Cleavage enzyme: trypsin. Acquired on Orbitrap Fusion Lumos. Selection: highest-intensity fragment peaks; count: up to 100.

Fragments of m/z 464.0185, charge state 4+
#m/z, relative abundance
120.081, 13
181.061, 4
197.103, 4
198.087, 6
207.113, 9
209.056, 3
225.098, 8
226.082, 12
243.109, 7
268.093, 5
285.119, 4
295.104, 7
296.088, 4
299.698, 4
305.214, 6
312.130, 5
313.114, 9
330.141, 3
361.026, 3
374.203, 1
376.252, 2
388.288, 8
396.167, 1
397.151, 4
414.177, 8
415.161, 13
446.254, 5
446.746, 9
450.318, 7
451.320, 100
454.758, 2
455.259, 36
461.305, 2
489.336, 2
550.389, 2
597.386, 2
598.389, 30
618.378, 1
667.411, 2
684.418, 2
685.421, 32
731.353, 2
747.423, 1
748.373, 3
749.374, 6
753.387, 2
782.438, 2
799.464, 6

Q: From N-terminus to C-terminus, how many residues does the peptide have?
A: Number of residues: 12.

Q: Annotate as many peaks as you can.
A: y(1)+ +K(tmtpro) at 451.320; y(2)+ +V at 550.389; b(1)+ +(tmtpro)-A at 376.252; b(2)+ +L at 489.336; b(3)+ +E at 618.378; b(4)+ +E at 747.423; tag ion at 305.214

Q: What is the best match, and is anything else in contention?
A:
1. (tmtpro)-ALEEAGAEVEVK(tmtpro)	confident, 99%

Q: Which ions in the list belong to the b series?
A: b1, b2, b3 and b4.

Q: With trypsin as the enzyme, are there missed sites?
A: None present.